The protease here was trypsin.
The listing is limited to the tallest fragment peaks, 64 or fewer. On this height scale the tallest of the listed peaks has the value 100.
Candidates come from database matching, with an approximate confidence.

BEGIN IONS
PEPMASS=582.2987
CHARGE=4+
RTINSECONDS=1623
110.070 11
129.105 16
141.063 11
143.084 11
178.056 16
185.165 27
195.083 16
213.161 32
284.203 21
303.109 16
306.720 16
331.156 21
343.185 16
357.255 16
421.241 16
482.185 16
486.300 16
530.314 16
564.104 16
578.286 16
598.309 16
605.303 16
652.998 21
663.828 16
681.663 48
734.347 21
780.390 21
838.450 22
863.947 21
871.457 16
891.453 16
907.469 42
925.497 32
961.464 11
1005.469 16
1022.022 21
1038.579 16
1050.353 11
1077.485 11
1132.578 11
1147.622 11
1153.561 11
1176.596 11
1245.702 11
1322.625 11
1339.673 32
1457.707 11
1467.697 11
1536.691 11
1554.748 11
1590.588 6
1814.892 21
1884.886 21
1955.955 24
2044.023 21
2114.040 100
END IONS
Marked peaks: 357.255 (y3 +PLK); 486.300 (y4 +E); 838.450 (y7 +SQH); 925.497 (y8 +S); 1038.579 (y9 +L); 1153.561 (y10 +D); 1339.673 (y12 +GE); 1467.697 (y13 +K); 734.347 (y13^2+); 1554.748 (y14 +S); 863.947 (y16^2+ +TA); 907.469 (y17^2+ +S); 605.303 (y17^3+); 1884.886 (y18 +A); 1955.955 (y19 +A); 1022.022 (y20^2+ +S); 681.663 (y20^3+); 2114.040 (y21 +A); 213.161 (b2 +VL); 284.203 (b3 +A); 129.105 (y1-18); 1322.625 (y12-17); 578.286 (b13-18^2+); 185.165 (a2); 143.084 (internal-AA); 110.070 (immonium H)
Suggested sequence: VLASAASTASKGEDLSSQHEPLK
Reliability: 0.99
Chemical formula: C98H164N28O37; Calculated monoisotopic mass: 2325.1812 Da; Error: -6.7 ppm; Cleavages seen: 15 of 22; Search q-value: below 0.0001; Order not fixed by the main ion series: V1-L2, T8-A9, G12-E13, S17-H19, P21-K23